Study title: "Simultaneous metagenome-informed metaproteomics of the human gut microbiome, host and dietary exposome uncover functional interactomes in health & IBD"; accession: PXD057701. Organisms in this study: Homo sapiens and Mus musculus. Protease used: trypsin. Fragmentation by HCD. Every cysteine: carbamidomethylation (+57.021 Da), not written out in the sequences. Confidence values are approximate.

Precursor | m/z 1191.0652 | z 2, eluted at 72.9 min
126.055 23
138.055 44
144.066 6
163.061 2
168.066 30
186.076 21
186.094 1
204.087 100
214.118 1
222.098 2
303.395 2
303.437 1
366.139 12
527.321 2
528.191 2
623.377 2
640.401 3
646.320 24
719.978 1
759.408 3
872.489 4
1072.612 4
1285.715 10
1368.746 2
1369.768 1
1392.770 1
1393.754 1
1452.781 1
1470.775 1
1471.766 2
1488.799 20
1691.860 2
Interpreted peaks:
- 138.055: ox HexNAc fragment
- 144.066: ox HexNAc fragment
- 168.066: ox HexNAc-2H2O
- 186.076: ox HexNAc-H2O
- 204.087: ox HexNAc
- 214.118: b2
- 366.139: ox HexHexNAc
- 527.321: b5
- 528.191: ox Hex2HexNAc
- 623.377: b6-NH3
- 640.401: b6
- 646.320: y5
- 759.408: y6
- 872.489: y7
- 1072.612: y9
- 1285.715: Y0
- 1488.799: Y1
- 1691.860: Y2
Peptide: N(HexNAc3Hex3)VSILIPESWK
Probability: 90%
Calculated mass: 2380.1044 Da | Cleavages seen: 4 of 10 | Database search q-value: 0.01 | Measured neutral mass: 2380.116 Da | Order not shown by the fragments: N1-V2, S3-I4, P7-K11